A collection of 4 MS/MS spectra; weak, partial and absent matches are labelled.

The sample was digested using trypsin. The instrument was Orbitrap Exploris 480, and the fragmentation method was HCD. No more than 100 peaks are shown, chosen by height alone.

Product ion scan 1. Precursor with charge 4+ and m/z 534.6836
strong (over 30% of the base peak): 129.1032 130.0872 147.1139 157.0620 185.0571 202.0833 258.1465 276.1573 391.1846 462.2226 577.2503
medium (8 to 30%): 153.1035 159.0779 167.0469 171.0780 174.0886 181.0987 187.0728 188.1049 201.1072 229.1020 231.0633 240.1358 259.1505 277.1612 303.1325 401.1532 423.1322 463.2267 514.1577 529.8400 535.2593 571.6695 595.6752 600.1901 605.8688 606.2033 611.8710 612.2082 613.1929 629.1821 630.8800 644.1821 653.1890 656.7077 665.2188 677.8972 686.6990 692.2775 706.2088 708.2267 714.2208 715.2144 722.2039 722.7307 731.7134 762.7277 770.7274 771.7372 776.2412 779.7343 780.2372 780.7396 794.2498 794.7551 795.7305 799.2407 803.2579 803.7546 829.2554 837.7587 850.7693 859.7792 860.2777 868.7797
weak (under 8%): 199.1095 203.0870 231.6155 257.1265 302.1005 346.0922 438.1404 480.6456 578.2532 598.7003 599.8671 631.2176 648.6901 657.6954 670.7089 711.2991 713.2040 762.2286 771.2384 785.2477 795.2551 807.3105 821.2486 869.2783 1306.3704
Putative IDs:
1. SNTPMGDKDDDDDDDADEK and a calcium ion in place of two protons (+37.947 Da), position not fixed by the fragments (fairly confident)
Matched peaks: y1-18 (129.10), y1-17 (130.09), y1 (147.11), internal-DA-28 (159.08), a2 (174.09), internal-TP-18 (181.10), b2-17 (185.06), internal-DA (187.07), internal-TP (199.11), internal-PM-28 (201.11), b2 (202.08), b2 M+1 (203.09), internal-PM (229.10), internal-DD (231.06), y4^2 (231.62), y2-18 (258.15), y2-18 M+1 (259.15), y2 (276.16), y2 M+1 (277.16), internal-DDA (302.10), b3 (303.13), internal-DDD (346.09), y3 (391.18), internal-PMGD (401.15), y4 (462.22), y4 M+1 (463.23), y8^2 (480.65), y5 (577.25), y5 M+1 (578.25), y10^2 (595.68), y16^3 (611.87), y16^3 M+1 (612.21), y11-18^2 (644.18), y11^2 (653.19), b12-17^2 (656.71), b12^2 (665.22), y6 (692.28), y12-18^2 (708.23), b13-17^2 (714.22), b13^2 (722.73), b14-18^2 (771.24), b14-17^2 (771.74), y14-18^2 (794.25), y14-18^2 M+1 (794.76), y14-18^2 M+2 (795.26), y14^2 (803.26), y14^2 M+1 (803.75), y7 (807.31), b15-17^2 (829.26), b15^2 (837.76), y15-18^2 (859.78), y15-18^2 M+1 (860.28), y15^2 (868.78), y15^2 M+1 (869.28)

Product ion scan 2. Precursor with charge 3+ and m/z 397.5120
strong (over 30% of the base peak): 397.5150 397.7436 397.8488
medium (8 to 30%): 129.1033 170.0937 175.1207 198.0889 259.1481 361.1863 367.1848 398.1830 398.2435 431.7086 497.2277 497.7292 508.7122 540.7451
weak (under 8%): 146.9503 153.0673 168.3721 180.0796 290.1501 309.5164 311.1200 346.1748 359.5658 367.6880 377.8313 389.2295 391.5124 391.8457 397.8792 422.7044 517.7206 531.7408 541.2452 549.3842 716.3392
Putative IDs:
1. QS(-h2o)MESERADR (fairly confident)
Matched peaks: a2 (170.09), y1 (175.12), b2-18 (180.08), b2 (198.09), y4^2 (259.15), y2 (290.15), b3-18 (311.12), y3 (361.19), y6^2 (367.18), y6^2 M+1 (367.69), precursor-18^3 (391.51), precursor-18^3 M+1 (391.85), precursor^3 (397.52), precursor^3 M+1 (397.85), precursor^3 M+2 (398.18), y7-18^2 (422.70), y7^2 (431.71), y8^2 (497.23), y8^2 M+1 (497.73), b9^2 (508.71), y9^2 (531.74), y6-17 (716.34)

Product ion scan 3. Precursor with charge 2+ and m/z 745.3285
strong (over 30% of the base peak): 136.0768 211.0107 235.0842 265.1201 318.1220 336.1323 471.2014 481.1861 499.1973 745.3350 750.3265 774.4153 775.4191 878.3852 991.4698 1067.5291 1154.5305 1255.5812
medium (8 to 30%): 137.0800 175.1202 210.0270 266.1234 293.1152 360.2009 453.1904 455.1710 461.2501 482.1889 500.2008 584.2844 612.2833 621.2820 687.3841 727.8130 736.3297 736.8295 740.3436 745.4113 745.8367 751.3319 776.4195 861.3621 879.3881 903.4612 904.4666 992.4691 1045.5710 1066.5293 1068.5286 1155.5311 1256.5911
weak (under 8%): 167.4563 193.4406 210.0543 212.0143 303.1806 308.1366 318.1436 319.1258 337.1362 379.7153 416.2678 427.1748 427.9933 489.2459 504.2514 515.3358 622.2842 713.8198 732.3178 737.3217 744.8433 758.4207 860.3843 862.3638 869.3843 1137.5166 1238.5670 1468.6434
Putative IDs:
1. HN(-nh3)TYLQEC(cam)TGQR (leaning)
Matched peaks: imm(Y) (136.08), imm(Y) M+1 (137.08), y1 (175.12), b2 (235.08), internal-TY (265.12), internal-TY M+1 (266.12), y2 (303.18), a3 (308.14), b3-18 (318.12), b3-18 M+1 (319.13), b3 (336.13), b3 M+1 (337.14), y3 (360.20), y4 (461.25), a4 (471.20), b4-18 (481.19), b4-18 M+1 (482.19), b4 (499.20), b4 M+1 (500.20), a5 (584.28), b5 (612.28), y5 (621.28), y5 M+1 (622.28), y6-18 (732.32), precursor-18^2 (736.33), precursor-18^2 M+1 (736.83), b6 (740.34), precursor^2 (745.34), precursor^2 M+1 (745.84), y6 (750.33), y6 M+1 (751.33), y7-17 (861.36), y7-17 M+1 (862.36), b7 (869.38), y7 (878.39), y7 M+1 (879.39), y8 (991.47), y8 M+1 (992.47), y9-17 (1137.52), y9 (1154.53), y9 M+1 (1155.53), y10-17 (1238.57), y10 (1255.58), y10 M+1 (1256.59)

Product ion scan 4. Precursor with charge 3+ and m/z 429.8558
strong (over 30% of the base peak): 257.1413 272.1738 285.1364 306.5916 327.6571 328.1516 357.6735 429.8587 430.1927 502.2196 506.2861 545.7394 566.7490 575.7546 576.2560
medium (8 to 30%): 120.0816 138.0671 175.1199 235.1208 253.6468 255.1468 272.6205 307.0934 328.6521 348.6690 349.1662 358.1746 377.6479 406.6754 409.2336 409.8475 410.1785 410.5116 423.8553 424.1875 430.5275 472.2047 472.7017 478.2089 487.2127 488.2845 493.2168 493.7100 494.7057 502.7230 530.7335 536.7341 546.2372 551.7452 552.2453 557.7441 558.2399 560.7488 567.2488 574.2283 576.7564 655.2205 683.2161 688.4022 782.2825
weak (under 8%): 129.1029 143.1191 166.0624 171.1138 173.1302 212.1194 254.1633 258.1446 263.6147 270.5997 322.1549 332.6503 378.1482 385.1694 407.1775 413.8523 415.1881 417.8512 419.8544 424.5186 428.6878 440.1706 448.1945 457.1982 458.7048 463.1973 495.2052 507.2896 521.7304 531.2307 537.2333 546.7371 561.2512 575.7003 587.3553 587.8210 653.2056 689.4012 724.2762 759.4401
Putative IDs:
1. HFSSDAVPHPR plus a calcium ion in place of two protons (+37.947 Da), site not determined (fairly confident)
Matched peaks: imm(F) (120.08), internal-AV-28 (143.12), internal-AV (171.11), y1 (175.12), internal-PH (235.12), y4^2 (253.65), y2-18 (254.16), y2-17 (255.15), a2 (257.14), a2 M+1 (258.14), y2 (272.17), b2 (285.14), b5^2 (306.59), b5^2 M+1 (307.09), y7-17^2 (406.68), y7-17^2 M+1 (407.18), y3 (409.23), y7^2 (415.19), precursor-18^3 (423.86), precursor-18^3 M+1 (424.19), precursor-18^3 M+2 (424.52), precursor^3 (429.86), precursor^3 M+1 (430.19), precursor^3 M+2 (430.53), b8^2 (440.17), y8^2 (458.70), y9-18^2 (493.22), y9-17^2 (493.71), y9^2 (502.22), y9^2 M+1 (502.72), y4 (506.29), y4 M+1 (507.29), y10-18^2 (566.75), y10-18^2 M+1 (567.25), y10^2 (575.75), y10^2 M+1 (576.26), y10^2 M+2 (576.76), a6 (655.22), b6 (683.22), b7 (782.28)